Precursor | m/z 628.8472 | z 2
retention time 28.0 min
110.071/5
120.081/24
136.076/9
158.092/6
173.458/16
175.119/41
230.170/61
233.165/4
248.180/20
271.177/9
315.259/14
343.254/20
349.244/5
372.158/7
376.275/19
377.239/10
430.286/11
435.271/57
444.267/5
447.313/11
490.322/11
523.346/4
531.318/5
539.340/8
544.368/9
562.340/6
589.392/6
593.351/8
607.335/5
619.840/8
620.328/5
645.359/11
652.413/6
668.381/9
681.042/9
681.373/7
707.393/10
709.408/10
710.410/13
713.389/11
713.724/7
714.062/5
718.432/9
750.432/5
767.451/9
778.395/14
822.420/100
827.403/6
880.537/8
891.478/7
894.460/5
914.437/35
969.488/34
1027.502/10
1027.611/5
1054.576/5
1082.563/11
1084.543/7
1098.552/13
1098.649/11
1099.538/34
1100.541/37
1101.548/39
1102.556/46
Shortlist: {"[+229.1629]-ISYNDFLR": "99%"}
Chemical formula: C55[13C]4H90N13[15N]O16; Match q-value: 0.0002; Neutral mass: 1255.680 Da; Order not shown by the fragments: none
Fragment ions: 120.081 Imm-F, 136.076 Imm-Y, 158.092 y1-NH3+, 175.119 y1+, 230.170 intact tag, 271.177 y2-NH3+, 315.259 a1+, 343.254 b1+, 430.286 b2+, 435.271 y3+, 593.351 b3+, 619.840 p-H2O++, 620.328 p-NH3++, 707.393 b4+, 822.420 b5+, 827.403 y6+, 914.437 y7+, 969.488 b6+, 1054.576 a7+, 1082.563 b7+

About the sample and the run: The origin of the sample is Homo sapiens. Sample conditions: material: sperm from semen; clinical group: normal. Digested with trypsin. Acquired on Orbitrap Fusion with HCD.